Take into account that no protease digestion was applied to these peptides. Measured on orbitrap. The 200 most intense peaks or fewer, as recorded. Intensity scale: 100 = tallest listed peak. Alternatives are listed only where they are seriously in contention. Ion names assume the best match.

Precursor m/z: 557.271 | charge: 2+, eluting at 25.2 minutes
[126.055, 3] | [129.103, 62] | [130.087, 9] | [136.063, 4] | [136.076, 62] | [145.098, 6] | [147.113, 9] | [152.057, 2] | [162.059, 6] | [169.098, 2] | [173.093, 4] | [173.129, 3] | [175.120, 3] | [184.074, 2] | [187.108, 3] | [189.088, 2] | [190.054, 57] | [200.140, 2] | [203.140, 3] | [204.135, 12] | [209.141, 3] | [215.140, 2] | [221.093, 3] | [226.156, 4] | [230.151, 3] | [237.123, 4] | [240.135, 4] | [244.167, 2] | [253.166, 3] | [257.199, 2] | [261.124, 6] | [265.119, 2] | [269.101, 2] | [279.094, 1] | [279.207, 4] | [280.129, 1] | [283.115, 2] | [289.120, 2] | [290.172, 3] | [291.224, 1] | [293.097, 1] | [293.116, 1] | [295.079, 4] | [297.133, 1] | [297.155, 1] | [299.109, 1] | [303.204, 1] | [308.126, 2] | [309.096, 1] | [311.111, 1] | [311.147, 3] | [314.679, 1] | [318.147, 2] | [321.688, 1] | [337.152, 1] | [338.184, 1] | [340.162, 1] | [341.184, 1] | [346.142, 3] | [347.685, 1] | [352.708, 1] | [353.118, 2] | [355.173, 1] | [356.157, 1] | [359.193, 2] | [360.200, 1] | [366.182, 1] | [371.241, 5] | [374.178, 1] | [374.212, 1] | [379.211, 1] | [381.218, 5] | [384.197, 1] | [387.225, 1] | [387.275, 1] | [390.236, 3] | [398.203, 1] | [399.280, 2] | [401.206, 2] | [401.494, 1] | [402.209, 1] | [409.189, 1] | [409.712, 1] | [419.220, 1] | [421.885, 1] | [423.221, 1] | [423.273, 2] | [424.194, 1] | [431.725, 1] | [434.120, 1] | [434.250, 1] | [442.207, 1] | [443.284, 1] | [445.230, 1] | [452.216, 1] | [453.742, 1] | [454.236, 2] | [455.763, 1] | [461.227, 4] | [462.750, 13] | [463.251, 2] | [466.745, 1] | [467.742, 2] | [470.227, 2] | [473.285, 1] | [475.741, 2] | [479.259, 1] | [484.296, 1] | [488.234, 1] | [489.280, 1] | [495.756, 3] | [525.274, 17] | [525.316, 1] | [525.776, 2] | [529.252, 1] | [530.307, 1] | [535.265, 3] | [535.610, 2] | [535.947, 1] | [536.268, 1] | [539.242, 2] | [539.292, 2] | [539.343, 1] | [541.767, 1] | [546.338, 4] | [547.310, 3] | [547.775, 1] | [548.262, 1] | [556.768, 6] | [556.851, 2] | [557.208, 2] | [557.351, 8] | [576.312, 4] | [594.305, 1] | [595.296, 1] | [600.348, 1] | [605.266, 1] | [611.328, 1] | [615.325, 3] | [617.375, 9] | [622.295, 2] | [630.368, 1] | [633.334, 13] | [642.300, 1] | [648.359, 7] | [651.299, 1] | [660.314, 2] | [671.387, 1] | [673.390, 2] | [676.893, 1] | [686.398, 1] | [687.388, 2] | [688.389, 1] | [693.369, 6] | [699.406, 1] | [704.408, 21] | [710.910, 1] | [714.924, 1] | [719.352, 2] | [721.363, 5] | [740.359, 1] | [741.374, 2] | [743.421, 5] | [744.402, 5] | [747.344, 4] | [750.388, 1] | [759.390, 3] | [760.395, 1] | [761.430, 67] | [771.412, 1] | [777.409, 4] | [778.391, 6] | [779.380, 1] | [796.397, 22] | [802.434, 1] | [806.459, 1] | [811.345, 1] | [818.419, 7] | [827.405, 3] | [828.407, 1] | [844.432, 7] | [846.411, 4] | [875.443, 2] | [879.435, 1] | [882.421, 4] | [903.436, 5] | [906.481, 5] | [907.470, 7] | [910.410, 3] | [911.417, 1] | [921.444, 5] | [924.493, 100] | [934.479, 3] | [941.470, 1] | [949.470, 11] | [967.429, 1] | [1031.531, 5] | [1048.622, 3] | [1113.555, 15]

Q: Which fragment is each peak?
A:
147.113	y(1) +K
204.135	y(2) +G
303.204	y(3) +V
390.236	y(4) +S
546.338	y(5) +R
617.375	y(6) +A
704.408	y(7) +S
352.708	y(7)²⁺
761.430	y(8) +G
381.218	y(8)²⁺
924.493	y(9) +Y
462.750	y(9)²⁺
190.054	b(1) +(ac)-M(ox)
353.118	b(2) +Y
811.345	b(7)
910.410	b(8) +V
967.429	b(9) +G
129.103	y(1)-H2O
130.087	y(1)-NH3
187.108	y(2)-NH3
600.348	y(6)-NH3
686.398	y(7)-H2O
687.388	y(7)-NH3
743.421	y(8)-H2O
744.402	y(8)-NH3
906.481	y(9)-H2O
907.470	y(9)-NH3
453.742	y(9)-H2O²⁺
454.236	y(9)-NH3²⁺
289.120	b(2)-CH4SO
346.142	b(3)-CH4SO
660.314	b(6)-CH4SO
747.344	b(7)-CH4SO
846.411	b(8)-CH4SO
903.436	b(9)-CH4SO
162.059	a(1)
882.421	a(8)
525.274	parent-CH4SO²⁺
221.093	int(YG)
308.126	int(YGS)
402.209	int(SARS)
136.076	Y immonium
463.251	y(9)²⁺ 13C
525.776	parent-CH4SO²⁺ 13C
688.389	y(7)-NH3 13C
911.417	b(8) 13C

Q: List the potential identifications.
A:
1. (ac)-M(ox)YGSARSVGK - 99%

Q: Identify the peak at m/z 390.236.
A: m/z 390.236 is identified as y(4), representing the last 4 residues (SVGK), charge 1+.

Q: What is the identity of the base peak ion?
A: The ion observed at m/z 924.493 is y(9). It represents the last 9 residues (YGSARSVGK), charge 1+.

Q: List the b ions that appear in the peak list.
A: b1, b2, b7, b8 and b9.